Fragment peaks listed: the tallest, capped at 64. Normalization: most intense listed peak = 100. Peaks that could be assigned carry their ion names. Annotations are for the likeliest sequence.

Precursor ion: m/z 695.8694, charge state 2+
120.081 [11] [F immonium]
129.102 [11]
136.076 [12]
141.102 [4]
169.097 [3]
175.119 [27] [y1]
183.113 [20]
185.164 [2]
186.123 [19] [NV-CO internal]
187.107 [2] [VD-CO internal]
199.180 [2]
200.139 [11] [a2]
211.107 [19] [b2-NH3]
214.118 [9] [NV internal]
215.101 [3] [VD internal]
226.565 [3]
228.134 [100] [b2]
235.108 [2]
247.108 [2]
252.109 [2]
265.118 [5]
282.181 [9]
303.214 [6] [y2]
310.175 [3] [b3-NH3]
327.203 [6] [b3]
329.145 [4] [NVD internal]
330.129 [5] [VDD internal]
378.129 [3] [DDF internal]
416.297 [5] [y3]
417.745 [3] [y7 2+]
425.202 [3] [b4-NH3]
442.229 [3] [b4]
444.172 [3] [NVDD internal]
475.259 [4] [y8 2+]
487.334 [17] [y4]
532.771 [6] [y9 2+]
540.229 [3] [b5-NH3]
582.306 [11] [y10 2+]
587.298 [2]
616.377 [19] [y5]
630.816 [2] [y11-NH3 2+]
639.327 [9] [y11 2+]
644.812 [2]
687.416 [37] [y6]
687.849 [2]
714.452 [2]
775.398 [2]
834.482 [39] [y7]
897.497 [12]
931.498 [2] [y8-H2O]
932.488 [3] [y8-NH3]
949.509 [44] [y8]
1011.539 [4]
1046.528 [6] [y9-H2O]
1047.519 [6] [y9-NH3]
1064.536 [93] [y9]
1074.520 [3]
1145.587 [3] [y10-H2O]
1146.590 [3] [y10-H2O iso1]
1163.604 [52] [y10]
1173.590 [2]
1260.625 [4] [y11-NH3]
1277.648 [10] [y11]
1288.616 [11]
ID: LNVDDFAEALKR
Certainty: confident, 99%
Modified residues: none
Error: -0.7 ppm
Matched intensity: 84%
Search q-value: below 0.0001
Protein's organism: Fervidobacterium pennivorans
Cleavage: one end was not made by the enzyme
Order not shown by the fragments: none

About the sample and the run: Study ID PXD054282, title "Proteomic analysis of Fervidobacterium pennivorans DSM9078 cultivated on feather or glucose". The sample is from Fervidobacterium pennivorans DSM 9078. Sample conditions: strain: DSM 9078; genome: CP003260. The enzyme used for digestion was trypsin. Mass spectrometer used: Orbitrap Exploris 480.